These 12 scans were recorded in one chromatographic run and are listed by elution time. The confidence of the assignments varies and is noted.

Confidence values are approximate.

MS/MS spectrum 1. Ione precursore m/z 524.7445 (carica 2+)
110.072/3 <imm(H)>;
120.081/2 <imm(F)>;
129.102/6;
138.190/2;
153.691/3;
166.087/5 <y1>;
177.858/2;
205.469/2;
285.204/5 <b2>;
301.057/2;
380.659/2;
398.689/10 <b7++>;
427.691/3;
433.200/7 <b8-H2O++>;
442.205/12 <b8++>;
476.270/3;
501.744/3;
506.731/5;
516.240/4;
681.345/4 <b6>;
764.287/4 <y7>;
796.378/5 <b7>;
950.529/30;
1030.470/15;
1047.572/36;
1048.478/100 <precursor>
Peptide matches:
1. RKHSGDDSF, probability 0.98
Elemental formula: C43H65N15O16 | Bond coverage: 4 of 8 | Residues the ladder does not order: R1-K2, H3-D6

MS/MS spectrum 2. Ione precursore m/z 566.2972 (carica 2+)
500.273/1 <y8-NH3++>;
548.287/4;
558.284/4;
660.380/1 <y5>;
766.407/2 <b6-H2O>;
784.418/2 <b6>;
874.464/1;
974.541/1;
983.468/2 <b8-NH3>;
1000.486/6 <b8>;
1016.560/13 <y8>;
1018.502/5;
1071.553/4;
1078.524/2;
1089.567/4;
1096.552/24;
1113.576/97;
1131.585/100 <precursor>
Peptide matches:
1. DRAERRESL, probability 0.90
Elemental formula: C44H78N18O17 | Bond coverage: 4 of 8 | Residues the ladder does not order: R2-E4, E7-S8

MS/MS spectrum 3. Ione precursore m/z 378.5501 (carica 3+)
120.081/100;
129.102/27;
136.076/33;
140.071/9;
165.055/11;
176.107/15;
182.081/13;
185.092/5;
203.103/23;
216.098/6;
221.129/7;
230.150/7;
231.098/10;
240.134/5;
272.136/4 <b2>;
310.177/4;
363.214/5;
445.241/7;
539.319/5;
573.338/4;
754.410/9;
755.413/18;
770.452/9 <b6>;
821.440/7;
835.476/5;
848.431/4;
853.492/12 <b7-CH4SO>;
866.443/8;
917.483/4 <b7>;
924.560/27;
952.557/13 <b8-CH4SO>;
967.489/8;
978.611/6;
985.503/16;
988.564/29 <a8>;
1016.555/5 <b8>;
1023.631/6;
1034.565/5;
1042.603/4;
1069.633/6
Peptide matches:
1. DRLKEKM(ox)VV, probability 0.70
2. KTAPYKNVNV, probability 0.15
Another sequence also explains some of the peaks.

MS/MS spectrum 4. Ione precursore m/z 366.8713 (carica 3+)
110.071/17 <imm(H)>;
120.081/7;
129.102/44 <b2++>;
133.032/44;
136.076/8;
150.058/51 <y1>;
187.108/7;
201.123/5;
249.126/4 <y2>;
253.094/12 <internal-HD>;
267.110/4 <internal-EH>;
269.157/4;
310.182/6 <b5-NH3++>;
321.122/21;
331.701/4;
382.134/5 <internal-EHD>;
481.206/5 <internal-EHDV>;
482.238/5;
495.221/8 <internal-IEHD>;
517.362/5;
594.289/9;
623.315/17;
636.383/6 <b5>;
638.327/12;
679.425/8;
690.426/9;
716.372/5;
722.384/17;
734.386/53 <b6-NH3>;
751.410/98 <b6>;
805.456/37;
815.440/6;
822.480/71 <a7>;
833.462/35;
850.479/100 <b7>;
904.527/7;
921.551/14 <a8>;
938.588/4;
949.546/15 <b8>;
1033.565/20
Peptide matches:
1. KKIEHDVVM, probability 0.99
Elemental formula: C48H83N13O14S | Bond coverage: 5 of 8 | Residues the ladder does not order: I3-H5

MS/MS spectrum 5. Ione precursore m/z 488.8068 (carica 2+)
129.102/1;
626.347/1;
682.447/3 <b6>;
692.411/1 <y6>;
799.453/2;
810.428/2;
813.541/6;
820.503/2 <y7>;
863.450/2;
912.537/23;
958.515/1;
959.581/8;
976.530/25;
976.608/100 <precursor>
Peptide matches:
1. RKIGARIY, probability 0.90
Elemental formula: C44H77N15O10 | Bond coverage: 3 of 7 | Residues the ladder does not order: I3-R6, I7-Y8

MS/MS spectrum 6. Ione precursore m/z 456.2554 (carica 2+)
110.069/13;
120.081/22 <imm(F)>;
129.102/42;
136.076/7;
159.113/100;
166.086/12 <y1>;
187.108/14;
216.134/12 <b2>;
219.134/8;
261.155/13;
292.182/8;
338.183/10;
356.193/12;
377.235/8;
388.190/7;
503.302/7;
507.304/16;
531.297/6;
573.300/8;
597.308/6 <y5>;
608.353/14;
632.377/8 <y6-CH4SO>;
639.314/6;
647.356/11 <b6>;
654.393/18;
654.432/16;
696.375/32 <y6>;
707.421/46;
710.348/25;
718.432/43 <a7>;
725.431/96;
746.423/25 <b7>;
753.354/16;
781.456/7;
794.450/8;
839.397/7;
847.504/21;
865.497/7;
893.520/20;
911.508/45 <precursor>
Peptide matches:
1. SKVKGM(ox)VF, probability 0.90
Elemental formula: C41H70N10O11S | Bond coverage: 4 of 7 | Residues the ladder does not order: S1-K2, K4-M6
Another precursor seems to contribute: SVAGKIHTV, 2+, precursor 456.27. Ions: b2 187.108, y2 219.134, y3 356.193, y6 654.393, y7 725.431, b8 794.450

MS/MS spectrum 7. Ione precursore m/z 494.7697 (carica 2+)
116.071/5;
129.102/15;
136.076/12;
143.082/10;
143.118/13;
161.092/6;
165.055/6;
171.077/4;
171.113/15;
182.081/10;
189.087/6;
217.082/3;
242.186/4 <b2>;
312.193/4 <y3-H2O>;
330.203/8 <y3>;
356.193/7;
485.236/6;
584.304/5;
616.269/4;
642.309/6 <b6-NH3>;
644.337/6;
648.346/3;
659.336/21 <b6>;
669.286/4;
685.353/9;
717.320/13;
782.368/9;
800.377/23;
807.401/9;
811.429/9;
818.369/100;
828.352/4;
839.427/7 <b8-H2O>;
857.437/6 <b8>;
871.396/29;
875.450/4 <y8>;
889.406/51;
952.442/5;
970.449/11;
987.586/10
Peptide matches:
1. IKTDSNPTL, probability 0.90
Elemental formula: C42H73N11O16 | Bond coverage: 4 of 8 | Residues the ladder does not order: T3-N6, P7-T8
Another precursor seems to contribute: VATTRDYY, 2+, precursor 494.74. Ions: b2 171.113, y1 182.081, y4 616.269, b6 644.337, y5 717.320, b7 807.401, y6 818.369, y7 889.406

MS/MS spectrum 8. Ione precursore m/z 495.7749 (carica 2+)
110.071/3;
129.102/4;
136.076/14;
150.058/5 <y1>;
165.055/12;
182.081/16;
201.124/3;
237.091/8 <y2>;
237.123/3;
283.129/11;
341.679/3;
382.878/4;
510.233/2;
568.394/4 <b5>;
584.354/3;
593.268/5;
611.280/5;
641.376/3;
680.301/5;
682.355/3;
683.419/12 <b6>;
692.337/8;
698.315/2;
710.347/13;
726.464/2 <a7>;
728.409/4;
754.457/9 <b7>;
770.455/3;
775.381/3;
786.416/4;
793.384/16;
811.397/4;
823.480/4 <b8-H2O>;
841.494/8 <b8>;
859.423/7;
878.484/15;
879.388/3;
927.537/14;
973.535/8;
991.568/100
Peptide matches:
1. RKVAIDASM, probability 0.90
Elemental formula: C41H75N13O13S | Bond coverage: 4 of 8 | Residues the ladder does not order: R1-I5
Another precursor seems to contribute: ISDHGTVTY, 2+, precursor 496.74. Ions: y1 182.081, b2 201.124, y2 283.129, b5 510.233, b6 611.280, b7 710.347, b8 811.397, y8 879.388

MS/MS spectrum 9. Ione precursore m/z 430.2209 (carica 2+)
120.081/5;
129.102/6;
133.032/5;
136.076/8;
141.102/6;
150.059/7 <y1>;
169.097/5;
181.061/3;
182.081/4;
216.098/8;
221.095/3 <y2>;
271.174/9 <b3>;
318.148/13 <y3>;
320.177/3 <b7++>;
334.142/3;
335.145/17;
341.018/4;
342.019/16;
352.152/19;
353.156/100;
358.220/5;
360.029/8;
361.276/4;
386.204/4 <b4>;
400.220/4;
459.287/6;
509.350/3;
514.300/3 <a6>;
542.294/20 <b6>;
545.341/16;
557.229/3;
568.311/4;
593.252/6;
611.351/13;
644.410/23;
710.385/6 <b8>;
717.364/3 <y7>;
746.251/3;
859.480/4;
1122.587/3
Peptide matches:
1. AAKDGVPAM, probability 0.99
Elemental formula: C36H62N10O12S | Bond coverage: 6 of 8 | Residues the ladder does not order: G5-V6

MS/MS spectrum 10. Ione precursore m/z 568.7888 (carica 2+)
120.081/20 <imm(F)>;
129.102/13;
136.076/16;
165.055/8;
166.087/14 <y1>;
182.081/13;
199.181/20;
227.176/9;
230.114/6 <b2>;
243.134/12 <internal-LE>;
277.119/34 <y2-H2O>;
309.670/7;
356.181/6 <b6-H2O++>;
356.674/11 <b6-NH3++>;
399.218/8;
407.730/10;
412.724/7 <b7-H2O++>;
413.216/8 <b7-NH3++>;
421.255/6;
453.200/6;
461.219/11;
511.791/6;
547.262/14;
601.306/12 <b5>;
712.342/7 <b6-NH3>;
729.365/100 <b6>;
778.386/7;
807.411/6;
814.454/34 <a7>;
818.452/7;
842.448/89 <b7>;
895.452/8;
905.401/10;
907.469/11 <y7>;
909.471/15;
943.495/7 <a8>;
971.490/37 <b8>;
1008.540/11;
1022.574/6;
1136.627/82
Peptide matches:
1. TQRSQQLEF, probability 0.99
Elemental formula: C48H77N15O17 | Bond coverage: 5 of 8 | Residues the ladder does not order: T1-Q2, R3-Q5

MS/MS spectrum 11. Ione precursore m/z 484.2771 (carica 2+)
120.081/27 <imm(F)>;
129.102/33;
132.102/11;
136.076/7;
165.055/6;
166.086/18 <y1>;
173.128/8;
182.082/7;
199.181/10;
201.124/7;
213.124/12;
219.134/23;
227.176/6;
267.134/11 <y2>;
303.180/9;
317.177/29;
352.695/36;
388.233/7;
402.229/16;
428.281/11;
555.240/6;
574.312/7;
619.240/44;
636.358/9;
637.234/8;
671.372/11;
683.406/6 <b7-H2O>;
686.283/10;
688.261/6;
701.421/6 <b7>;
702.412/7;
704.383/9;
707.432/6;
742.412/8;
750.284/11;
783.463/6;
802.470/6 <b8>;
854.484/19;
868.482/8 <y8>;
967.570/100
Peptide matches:
1. VKTGTITTF, probability 0.90
Elemental formula: C44H74N10O14 | Bond coverage: 3 of 8 | Residues the ladder does not order: K2-T7

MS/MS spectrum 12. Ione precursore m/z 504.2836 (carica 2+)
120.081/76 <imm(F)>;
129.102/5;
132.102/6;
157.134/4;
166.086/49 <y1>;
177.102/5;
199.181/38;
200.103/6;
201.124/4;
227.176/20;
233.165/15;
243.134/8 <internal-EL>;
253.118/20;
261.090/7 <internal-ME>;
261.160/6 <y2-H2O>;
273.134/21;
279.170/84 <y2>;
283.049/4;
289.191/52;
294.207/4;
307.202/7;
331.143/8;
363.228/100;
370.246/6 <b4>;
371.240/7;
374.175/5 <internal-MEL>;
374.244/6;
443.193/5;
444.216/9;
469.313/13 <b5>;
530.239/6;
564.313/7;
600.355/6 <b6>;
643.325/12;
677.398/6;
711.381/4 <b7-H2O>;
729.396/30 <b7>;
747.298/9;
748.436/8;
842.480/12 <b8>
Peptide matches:
1. GKIAVMELF, probability 0.99
Elemental formula: C47H78N10O12S | Bond coverage: 5 of 8 | Residues the ladder does not order: G1-A4

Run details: The sample under study is from Homo sapiens. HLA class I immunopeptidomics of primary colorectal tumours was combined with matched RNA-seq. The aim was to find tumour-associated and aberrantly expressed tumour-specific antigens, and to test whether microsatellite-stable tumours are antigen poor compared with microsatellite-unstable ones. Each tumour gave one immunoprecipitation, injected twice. The sample: material: primary tumor tissue (colon); clinical group: colorectal adenocarcinoma; extract: HLA class I peptides (W6/32 immunoprecipitation). No protease was used to prepare these peptides. Data acquired on Orbitrap Ascend.